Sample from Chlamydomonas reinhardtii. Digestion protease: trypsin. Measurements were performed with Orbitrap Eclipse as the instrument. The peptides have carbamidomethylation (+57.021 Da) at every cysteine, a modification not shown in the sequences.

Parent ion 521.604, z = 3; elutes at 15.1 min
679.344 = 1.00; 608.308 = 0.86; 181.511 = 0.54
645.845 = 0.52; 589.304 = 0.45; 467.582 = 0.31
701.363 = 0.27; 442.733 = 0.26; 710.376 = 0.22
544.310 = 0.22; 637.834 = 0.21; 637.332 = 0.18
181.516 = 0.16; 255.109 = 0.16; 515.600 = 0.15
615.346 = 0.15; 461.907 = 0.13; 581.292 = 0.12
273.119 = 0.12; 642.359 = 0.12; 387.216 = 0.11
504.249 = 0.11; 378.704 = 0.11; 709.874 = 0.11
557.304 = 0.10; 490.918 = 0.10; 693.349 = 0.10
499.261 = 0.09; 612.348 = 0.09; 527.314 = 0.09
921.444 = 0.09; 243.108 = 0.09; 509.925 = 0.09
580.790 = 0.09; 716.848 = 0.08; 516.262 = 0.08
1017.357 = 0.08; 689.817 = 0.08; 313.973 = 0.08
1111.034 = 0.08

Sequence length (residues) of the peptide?
Length: 14 residues.

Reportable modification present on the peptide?
Yes, this peptide has oxidation on M11.

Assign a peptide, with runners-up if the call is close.
GSQLKQNQASM[+15.9949]NIK (prob. 99%)

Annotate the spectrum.
internal QN 243.108; b3-18 255.109; b3 273.119; b7^2 378.704; b8^2 442.733; internal KQNQ 499.261; y4-17 504.249; p-18^3 515.600; y5-64 544.310; y10-64^2 557.304; y10-17^2 580.790; y10^2 589.304; y5 608.308; y6-64 615.346; y11-17^2 637.332; y11-17^2 iso1 637.834; b6 642.359; y11^2 645.845; y6 679.344; y12-17^2 701.363; y12^2 709.874; y8 921.444

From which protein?
Small EDRK-rich factor-like N-terminal domain-containing protein (CHLRE_01g016850v5, A8HPM7), residues 26 to 39.

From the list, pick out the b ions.
b3, b6, b7 and b8.

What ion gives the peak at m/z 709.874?
m/z 709.874 is assigned as y12^2, that is, the last 12 residues (QLKQNQASMNIK), charge 2+.